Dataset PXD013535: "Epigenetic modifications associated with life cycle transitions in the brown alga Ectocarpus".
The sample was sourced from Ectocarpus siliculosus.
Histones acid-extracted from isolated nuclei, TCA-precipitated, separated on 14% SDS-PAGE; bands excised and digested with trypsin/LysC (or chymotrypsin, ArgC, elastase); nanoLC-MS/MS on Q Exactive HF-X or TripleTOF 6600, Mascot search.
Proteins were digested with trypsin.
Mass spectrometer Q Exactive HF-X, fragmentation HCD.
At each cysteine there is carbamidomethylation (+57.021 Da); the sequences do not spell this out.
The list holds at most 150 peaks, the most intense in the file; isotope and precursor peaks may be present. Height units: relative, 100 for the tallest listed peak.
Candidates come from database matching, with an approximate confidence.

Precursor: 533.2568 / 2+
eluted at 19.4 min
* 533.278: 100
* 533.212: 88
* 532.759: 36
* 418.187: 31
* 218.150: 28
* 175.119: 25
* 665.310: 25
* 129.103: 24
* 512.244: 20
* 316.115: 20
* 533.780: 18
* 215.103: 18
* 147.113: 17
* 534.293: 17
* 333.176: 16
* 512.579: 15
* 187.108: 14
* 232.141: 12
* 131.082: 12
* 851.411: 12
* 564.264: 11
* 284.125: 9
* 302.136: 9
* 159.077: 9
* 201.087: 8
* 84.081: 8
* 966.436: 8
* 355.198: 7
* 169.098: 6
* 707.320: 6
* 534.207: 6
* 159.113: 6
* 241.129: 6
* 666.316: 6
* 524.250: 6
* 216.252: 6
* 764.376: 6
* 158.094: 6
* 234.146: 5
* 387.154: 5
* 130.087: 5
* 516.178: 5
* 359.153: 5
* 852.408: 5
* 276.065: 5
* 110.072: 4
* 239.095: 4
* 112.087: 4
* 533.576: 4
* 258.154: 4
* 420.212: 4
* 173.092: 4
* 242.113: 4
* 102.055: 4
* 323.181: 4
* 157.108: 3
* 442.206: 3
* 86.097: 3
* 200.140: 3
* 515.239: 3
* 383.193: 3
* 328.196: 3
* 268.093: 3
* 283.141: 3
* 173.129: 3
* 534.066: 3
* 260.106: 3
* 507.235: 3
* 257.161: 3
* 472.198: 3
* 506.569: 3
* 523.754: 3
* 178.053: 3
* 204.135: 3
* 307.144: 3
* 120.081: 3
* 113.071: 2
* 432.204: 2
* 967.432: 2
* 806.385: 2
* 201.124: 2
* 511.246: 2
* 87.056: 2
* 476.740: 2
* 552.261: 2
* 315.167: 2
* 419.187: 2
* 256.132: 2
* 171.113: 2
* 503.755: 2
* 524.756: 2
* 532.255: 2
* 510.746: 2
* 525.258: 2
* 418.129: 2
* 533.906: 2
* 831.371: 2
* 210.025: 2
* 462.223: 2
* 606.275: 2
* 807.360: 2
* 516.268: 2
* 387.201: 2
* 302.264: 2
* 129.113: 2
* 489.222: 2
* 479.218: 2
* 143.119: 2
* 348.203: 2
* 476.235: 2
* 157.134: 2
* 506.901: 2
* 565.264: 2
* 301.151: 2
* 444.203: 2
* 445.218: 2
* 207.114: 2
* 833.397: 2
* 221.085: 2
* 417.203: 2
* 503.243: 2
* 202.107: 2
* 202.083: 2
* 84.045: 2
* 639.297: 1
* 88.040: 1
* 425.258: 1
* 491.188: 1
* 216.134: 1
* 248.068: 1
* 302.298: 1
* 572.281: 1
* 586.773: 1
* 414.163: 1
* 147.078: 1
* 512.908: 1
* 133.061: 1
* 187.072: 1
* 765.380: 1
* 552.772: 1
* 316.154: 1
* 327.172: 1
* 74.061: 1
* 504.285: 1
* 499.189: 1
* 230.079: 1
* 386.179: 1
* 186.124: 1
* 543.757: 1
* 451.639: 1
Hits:
1. VDSVTGSGESK - 99%
Modifications: none | Chemical formula: C42H72N12O20 | Theoretical neutral mass: 1064.4986 Da | Explained intensity: 24% | Backbone bonds with an ion: 9 of 10 | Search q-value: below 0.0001 | Protein: Thioredoxin domain-containing protein (Esi_0086_0078, D7G810) | Taxon: Ectocarpus siliculosus
Identified fragments: 74.061 imm T, 84.045 imm E-H2O, 84.081 imm K-NH3, 88.040 imm D, 102.055 imm E, 129.103 y1-H2O, 130.087 y1-NH3, 147.113 y1, 187.108 a2, 202.083 internal GSG, 215.103 b2, 216.134 y2-H2O, 234.146 y2, 284.125 b3-H2O, 302.136 b3, 383.193 b4-H2O, 417.203 y9-H2O(2+), 420.212 y4, 489.222 y5-H2O, 507.235 y5, 524.250 prec-H2O(2+), 524.756 prec-H2O(2+) isotope, 525.258 prec-H2O(2+) 2nd isotope, 564.264 y6, 565.264 y6 isotope, 665.310 y7, 666.316 y7 isotope, 764.376 y8, 765.380 y8 isotope, 833.397 y9-H2O, 851.411 y9, 852.408 y9 isotope, 966.436 y10, 967.432 y10 isotope